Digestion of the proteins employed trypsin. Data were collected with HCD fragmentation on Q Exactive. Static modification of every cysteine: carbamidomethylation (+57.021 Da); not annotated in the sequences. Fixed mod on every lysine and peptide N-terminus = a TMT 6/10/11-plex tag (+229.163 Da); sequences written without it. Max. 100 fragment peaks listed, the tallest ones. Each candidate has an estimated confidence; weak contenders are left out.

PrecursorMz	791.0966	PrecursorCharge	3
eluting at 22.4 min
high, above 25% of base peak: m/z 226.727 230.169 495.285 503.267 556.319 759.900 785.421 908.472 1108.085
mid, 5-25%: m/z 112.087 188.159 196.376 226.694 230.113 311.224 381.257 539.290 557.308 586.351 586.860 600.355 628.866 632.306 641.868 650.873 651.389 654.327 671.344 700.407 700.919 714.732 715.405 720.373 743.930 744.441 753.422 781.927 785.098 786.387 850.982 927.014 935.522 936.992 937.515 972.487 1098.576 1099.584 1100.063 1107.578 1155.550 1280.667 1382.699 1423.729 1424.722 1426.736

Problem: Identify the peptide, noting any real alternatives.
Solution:
1) TGDEKPITVSVDDGIRPN (very strong)

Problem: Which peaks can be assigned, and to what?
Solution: [(230.113, "y2"), (556.319, "y5"), (671.344, "y6"), (786.387, "y7"), (972.487, "y9"), (1382.699, "y13"), (503.267, "b3"), (632.306, "b4"), (495.285, "b5^2"), (600.355, "b7^2"), (650.873, "b8^2"), (700.407, "b9^2"), (743.930, "b10^2"), (850.982, "b12^2"), (908.472, "b13^2"), (936.992, "b14^2"), (539.290, "y5-NH3"), (654.327, "y6-NH3"), (1155.550, "y11-NH3"), (641.868, "b8-H2O^2"), (785.098, "precursor-H2O^3"), (785.421, "precursor-NH3^3"), (112.087, "Imm-R-NH3"), (230.169, "cleaved tag"), (700.919, "b9^2 13C"), (744.441, "b10^2 13C")]

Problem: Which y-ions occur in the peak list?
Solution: y2, y5, y6, y7, y9 and y13.

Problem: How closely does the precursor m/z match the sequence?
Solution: theoretical_mz=791.1005; error=-4.9 ppm.

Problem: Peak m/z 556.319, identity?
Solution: What appears at m/z 556.319 is y5, namely the last 5 residues (GIRPN), charge 1+.